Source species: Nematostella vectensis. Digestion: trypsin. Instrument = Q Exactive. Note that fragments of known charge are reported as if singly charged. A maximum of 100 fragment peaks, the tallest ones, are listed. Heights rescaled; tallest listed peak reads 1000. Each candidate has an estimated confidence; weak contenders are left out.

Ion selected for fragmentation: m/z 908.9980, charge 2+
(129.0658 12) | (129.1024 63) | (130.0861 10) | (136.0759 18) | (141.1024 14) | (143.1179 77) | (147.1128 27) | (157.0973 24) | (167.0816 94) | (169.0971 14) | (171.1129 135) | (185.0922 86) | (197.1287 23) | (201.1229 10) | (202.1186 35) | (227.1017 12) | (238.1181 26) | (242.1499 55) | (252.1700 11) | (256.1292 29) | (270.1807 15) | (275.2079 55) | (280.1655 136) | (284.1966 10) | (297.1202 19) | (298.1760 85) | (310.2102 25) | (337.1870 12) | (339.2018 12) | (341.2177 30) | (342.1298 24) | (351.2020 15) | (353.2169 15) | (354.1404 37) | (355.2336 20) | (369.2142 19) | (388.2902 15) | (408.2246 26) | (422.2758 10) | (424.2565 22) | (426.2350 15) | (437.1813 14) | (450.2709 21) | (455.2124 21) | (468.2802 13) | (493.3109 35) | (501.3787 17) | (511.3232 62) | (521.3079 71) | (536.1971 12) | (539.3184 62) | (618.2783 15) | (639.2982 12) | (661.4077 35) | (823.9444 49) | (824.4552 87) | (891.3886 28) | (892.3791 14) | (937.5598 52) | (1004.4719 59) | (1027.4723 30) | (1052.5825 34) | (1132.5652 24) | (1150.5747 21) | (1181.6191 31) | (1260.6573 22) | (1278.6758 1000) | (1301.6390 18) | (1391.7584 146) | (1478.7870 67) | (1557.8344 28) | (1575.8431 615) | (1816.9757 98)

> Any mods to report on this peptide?
Yep: carbamidomethylation on C12.

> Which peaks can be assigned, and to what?
y1 147.11, y2 275.21, y3 388.29, y4 501.38, y5 661.41, y7 937.56, y8 1052.58, y9 1181.62, y10 1278.68, y11 1391.76, y12 1478.79, y13 1575.84, y14^2 823.94, b2 171.11, b3 242.15, b4 339.20, b5 426.24, b6 539.32, y1-H2O 129.10, y1-NH3 130.09, y10-H2O 1260.66, y13-H2O 1557.83, b5-H2O 408.22, b6-H2O 521.31, a2 143.12, a6 511.32, precursor 1816.98, int(AP-CO) 141.10, int(PS-CO) 157.10, int(PS-H2O) 167.08, int(AP) 169.10, int(PS) 185.09, int(SL) 201.12, int(PE) 227.10, int(APS-H2O) 238.12, int(APS) 256.13, int(PSL-H2O) 280.17, int(PSL) 298.18, int(PED) 342.13, int(LAPS) 369.21, int(LPED) 455.21, int(PEDLY) 618.28, int(PSLPED) 639.30, Imm-Y 136.08

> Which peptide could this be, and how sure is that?
1. GLAPSLPEDLYC(+57.02)LIKK (confident, 99%)

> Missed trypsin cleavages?
1 missed: after K15.

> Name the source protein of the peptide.
Small ribosomal subunit protein uS15 (NEMVEDRAFT_v1g235818, A7SQP1), residues 79 to 94.

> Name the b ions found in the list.
b2, b3, b4, b5 and b6.